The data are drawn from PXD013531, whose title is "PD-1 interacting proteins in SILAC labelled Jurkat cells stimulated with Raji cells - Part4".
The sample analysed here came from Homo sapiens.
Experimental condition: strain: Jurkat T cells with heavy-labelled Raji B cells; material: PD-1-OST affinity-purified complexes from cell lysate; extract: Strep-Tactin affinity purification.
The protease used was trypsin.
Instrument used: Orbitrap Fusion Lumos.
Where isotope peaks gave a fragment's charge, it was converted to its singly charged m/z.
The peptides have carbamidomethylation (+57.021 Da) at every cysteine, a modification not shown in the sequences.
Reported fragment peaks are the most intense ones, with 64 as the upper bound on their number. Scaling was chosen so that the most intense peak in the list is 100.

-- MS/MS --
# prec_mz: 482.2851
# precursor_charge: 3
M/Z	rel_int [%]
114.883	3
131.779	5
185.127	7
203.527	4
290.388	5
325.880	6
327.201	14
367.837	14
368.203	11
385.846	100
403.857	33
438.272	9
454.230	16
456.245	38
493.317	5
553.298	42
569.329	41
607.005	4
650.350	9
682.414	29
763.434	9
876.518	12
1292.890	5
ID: DPQLVPILIEAAR(+10), 99%
Calculated mass: 1443.8325 Da | Explained intensity: 54% | Cleavages seen: 8 of 12
Assignments: 185.127 (y1), 327.201 (y3), 456.245 (y4), 569.329 (y5), 682.414 (y6), 454.230 (b4), 553.298 (b5), 650.350 (b6), 763.434 (b7), 876.518 (b8), 438.272 (PQLV internal)